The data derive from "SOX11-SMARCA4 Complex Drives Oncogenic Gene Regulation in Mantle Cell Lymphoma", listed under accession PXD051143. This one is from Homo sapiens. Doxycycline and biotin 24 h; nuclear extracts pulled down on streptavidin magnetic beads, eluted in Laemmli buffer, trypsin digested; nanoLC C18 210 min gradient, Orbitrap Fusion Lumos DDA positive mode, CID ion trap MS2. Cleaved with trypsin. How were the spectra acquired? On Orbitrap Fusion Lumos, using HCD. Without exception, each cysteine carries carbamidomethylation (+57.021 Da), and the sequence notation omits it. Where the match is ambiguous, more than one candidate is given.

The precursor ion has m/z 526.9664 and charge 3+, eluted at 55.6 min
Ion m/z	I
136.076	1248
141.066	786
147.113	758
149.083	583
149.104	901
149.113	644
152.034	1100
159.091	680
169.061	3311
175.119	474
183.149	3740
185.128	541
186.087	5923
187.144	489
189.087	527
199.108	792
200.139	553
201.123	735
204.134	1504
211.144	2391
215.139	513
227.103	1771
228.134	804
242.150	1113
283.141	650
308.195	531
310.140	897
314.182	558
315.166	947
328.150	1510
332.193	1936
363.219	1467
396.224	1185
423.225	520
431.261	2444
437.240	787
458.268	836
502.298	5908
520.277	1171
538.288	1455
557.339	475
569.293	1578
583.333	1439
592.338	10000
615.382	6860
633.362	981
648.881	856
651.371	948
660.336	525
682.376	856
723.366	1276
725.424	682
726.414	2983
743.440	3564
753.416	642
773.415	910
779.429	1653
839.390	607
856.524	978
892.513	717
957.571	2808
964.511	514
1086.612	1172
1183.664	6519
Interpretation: GQPLPETLQLAVQGK (prob. 0.99)
Elemental formula: C70H119N19O22
Explained intensity: 82%
Cleavages seen: 13 of 14
Taxon: Homo sapiens
Stretches of unproven order: G1-Q2
Explained peaks:
y_1: 147.113
b_2-NH3: 169.061
int. PL-CO: 183.149
int. LA: 185.128
b_2: 186.087
int. TL-CO: 187.144
int. PE-CO: 199.108
int. VQ-CO: 200.139
y_2: 204.134
int. PL: 211.144
int. TL: 215.139
int. PE: 227.103
int. VQ: 228.134
int. LQ: 242.150
b_3: 283.141
y_6^2: 308.195
int. PET-H2O: 310.140
y_3-H2O: 314.182
y_3-NH3: 315.166
int. PET: 328.150
y_3: 332.193
b_4: 396.224
y_4: 431.261
int. PLPE: 437.240
y_5: 502.298
int. PLPET: 538.288
int. PETLQ: 569.293
y_11-H2O^2: 583.333
y_11^2: 592.338
y_6: 615.382
y_12^2: 648.881
int. PLPETL: 651.371
int. PETLQL: 682.376
b_7: 723.366
y_7-NH3: 726.414
y_7: 743.440
y_8: 856.524
y_9: 957.571
b_9: 964.511
y_10: 1086.612
y_11: 1183.664